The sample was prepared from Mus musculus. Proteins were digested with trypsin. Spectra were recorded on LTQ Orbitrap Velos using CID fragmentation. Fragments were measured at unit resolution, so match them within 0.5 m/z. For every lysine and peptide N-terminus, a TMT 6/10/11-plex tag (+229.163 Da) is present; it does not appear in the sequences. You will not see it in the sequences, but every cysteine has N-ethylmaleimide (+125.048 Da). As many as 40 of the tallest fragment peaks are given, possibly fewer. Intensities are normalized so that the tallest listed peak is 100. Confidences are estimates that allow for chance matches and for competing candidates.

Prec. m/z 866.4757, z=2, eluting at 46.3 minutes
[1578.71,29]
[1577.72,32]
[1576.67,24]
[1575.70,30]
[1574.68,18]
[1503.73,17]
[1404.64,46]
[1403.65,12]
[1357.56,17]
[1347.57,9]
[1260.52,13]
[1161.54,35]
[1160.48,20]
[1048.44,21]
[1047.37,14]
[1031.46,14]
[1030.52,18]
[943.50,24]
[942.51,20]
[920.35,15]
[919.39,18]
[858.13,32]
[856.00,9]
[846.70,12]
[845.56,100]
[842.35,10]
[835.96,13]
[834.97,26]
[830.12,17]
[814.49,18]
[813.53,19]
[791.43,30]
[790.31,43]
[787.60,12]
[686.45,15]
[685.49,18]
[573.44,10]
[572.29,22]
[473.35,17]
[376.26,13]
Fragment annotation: y4 = 790.31 | b4 = 572.29 | b7 = 942.51 | y7 = 1160.48 | b6 = 813.53 | y6-NH3 = 1030.52 | y5 = 919.39 | b5 = 685.49 | b3 = 473.35 | y6-NH3 isotope = 1031.46 | y6 = 1047.37 | y1 = 376.26 | y10 = 1403.65 | b4 isotope = 573.44
Top hit: VGSVLQEGCEK
Match confidence: high, 99%
Next best: none found
PTMs: only the fixed ones
Intensity explained: 29%
Bonds covered: 7 of 10
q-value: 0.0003
Source protein: Succinate dehydrogenase [ubiquinone] flavoprotein subunit, mitochondrial (Sdha, Q8K2B3)
Protein positions: 528-538
Protein's organism: Mus musculus
Measured neutral mass: 1730.937 Da
Order not fixed by the main ion series: G2-S3, G8-E10